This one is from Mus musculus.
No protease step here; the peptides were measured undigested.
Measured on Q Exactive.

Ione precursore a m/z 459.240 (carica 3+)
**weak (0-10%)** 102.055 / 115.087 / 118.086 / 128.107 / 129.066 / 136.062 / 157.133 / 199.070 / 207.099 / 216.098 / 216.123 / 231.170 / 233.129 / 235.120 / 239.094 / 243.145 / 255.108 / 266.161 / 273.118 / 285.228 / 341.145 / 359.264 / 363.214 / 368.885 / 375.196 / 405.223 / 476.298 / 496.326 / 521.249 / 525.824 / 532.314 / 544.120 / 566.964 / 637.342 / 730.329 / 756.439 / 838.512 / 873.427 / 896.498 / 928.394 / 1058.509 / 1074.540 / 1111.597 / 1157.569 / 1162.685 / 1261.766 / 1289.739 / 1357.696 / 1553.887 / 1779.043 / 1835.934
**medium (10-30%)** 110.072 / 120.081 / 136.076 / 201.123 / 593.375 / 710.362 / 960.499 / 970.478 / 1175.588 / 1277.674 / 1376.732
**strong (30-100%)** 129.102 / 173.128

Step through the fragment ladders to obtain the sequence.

Precursor (3+) at m/z 459.240: neutral mass 1374.698 Da.

y series (read from the C-terminus; start 19.018, water plus a proton):
y1 118.086: +99.068 = V
y2 231.170: +113.084 = L/I
y3 359.264: +128.094 = K
y4 496.326: +137.062 = H
y5 593.375: +97.049 = P
y6 756.439: +163.064 = Y
y8 960.499: +204.060 = possibly G + M(+15.99) (order not shown)
y9 1074.540: +114.041 = N
y10 1175.588: +101.048 = T
From the end of the y ladder to the whole peptide (MH+): 200.12 = possibly L/I + S, or T + V (order not shown)

From these steps alone: {200.12}TN{204.060}YPHKLV. Each L may be isoleucine.

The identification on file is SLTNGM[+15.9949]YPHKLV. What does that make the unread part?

200.12 = SL (calculated 200.116)
204.060 = GM[+15.9949] (calculated 204.057)
Peptide mass: 1374.697 Da (calculated).

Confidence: near certain
Ion assignments: y1 +V = 118.086 | y2 +L = 231.170 | y3 +K = 359.264 | y4 +H = 496.326 | y5 +P = 593.375 | y6 +Y = 756.439 | y8 +GM[+15.9949] = 960.499 | y9 +N = 1074.540 | y10 +T = 1175.588 | b2 +SL = 201.123 | y8-CH4SO = 896.498 | y10-H2O = 1157.569 | a2 = 173.128 | internal-TN = 216.098 | internal-PH = 235.120 | internal-TNG-H2O = 255.108 | internal-HK = 266.161 | internal-TNG = 273.118 | internal-PHK = 363.214 | internal-PHKL = 476.298 | imm(H) = 110.072 | imm(Y) = 136.076